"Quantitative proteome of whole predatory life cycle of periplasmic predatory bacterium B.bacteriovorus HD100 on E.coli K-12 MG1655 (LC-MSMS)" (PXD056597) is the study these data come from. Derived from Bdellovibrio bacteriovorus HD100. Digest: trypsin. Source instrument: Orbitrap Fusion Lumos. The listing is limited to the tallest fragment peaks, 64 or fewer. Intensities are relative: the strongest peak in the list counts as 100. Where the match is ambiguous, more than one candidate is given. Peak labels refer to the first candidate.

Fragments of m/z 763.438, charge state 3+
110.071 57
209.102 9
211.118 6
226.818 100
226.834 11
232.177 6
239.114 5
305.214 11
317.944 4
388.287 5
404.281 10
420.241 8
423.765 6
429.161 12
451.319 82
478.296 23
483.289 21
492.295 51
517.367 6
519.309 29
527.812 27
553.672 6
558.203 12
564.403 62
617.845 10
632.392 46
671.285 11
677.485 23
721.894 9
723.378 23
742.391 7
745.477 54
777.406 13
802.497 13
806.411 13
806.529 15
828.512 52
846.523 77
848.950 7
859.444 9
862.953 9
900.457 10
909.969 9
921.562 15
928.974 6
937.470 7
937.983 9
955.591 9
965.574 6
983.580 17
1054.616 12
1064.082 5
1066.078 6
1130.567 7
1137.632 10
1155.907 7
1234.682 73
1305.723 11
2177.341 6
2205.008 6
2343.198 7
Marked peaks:
- y1, 451.319
- y2, 564.403
- y3, 677.485
- y4, 806.529
- y5, 921.562
- y7, 1137.632
- y8, 1234.682
- y8^2, 617.845
- y9, 1305.723
- y10^2, 721.894
- b1, 404.281
- b2, 519.309
- b3, 632.392
- b4, 745.477
- b5, 846.523
- b6, 983.580
- b6^2, 492.295
- b7, 1054.616
- b7^2, 527.812
- b12^2, 806.411
- b13^2, 862.953
- b5-18, 828.512
- b6-18, 965.574
- b6-18^2, 483.289
- a6, 955.591
- internal HA, 209.102
- internal TH-28, 211.118
- internal TH, 239.114
- internal PSED, 429.161
- internal PSEDE, 558.203
- internal PSEDEL, 671.285
- imm(H), 110.071
- whole tag, 305.214
Assignment: [+304.2071]-VDLITHAPSEDELLK[+304.2071]
Match confidence: secure
Other contenders: none
Mods: a TMTpro tag on the N-terminus and a TMTpro tag on K15; Molecular formula: C90[13C]14H172N20[15N]4O32; Calculated monoisotopic mass: 2287.2921 Da; Share of listed intensity explained: 72%; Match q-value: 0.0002; Protein match: D-3-phosphoglycerate dehydrogenase (serA, Q6MJ91)